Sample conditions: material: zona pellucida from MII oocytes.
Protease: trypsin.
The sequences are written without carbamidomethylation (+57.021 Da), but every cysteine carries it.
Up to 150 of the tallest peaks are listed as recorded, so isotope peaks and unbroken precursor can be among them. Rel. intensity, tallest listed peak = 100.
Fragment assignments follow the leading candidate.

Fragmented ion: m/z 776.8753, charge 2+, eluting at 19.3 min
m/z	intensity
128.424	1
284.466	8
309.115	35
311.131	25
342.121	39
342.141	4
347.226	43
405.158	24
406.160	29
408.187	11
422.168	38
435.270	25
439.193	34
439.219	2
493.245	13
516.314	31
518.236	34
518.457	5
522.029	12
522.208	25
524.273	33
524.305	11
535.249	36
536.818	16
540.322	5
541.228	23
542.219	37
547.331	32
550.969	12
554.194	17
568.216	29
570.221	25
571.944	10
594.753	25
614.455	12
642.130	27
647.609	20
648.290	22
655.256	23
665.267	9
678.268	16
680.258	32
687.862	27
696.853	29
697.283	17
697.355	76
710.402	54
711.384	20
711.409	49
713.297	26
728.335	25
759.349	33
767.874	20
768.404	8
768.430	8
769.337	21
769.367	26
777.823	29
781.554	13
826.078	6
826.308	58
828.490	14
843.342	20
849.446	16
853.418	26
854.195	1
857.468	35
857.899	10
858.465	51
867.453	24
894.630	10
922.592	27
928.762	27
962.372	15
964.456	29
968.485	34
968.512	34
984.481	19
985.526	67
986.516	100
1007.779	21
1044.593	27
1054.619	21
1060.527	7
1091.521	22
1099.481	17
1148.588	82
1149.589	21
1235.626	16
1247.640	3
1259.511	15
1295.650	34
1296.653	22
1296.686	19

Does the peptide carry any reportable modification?
No modifications to list.

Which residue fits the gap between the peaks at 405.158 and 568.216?
Gap 163.058: tyrosine (Y), residue mass 163.063.

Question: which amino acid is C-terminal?
K (lysine).

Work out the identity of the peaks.
347.226 (y3) | 405.158 (b3) | 408.187 (PFY internal) | 439.193 (FYQ internal) | 568.216 (b4) | 678.268 (b5-H2O) | 696.853 (y11^2) | 710.402 (y6) | 711.409 (y6 M+1) | 767.874 (precursor-H2O^2) | 826.308 (b6-NH3) | 843.342 (b6) | 857.468 (y7) | 985.526 (y8) | 1148.588 (y9) | 1149.589 (y9 M+1) | 1295.650 (y10) | 1296.653 (y10 M+1)

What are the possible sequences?
1. CPFYQFYLSSLK: 0.99

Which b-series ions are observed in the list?
b3, b4 and b6.